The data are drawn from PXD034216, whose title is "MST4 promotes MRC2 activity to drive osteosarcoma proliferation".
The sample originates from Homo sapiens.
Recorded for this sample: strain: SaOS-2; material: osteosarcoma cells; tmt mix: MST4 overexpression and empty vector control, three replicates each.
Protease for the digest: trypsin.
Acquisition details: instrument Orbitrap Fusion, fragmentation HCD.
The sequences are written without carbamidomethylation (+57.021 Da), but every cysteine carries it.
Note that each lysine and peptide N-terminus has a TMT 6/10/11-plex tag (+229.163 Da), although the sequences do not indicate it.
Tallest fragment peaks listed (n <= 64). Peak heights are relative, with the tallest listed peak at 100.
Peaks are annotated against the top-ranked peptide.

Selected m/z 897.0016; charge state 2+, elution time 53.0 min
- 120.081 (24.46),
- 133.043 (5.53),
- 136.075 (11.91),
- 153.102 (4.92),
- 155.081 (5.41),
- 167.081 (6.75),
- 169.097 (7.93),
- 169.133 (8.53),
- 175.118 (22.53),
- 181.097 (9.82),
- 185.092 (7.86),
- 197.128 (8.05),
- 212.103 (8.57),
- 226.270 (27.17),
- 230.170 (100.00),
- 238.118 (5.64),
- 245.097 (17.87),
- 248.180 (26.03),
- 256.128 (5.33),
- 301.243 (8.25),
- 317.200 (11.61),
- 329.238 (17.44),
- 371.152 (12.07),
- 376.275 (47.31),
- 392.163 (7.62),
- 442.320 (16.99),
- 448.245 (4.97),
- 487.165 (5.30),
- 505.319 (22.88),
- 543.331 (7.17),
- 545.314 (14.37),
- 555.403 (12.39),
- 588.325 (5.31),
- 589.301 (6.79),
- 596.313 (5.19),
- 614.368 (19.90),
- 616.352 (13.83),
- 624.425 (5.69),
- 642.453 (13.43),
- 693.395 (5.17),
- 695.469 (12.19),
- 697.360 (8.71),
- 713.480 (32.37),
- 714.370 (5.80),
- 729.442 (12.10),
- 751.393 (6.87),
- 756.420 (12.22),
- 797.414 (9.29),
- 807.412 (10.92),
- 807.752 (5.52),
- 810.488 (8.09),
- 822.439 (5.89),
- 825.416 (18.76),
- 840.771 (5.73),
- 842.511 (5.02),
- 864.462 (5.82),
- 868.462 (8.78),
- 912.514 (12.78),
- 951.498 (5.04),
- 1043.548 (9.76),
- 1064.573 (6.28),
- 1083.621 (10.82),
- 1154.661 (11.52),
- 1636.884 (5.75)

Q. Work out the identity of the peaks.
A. 230.170 intact tag, 317.200 b1, 376.275 y1, 505.319 y2, 545.314 b3, 616.352 b4, 693.395 y4, 729.442 b5, 822.439 y5, 842.511 b6, 951.498 y6, 1064.573 y7

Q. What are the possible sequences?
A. SVEAILEESTEK (prob. 99%)

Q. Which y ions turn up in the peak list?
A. y1, y2, y4, y5, y6 and y7.

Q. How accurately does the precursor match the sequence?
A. Theory gives m/z 897.0009; the error is then +0.8 ppm.

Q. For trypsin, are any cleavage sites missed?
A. The peptide contains none.

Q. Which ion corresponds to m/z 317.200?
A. The peak at m/z 317.200 is assigned to b1, which represents the first residue (S), charge 1+.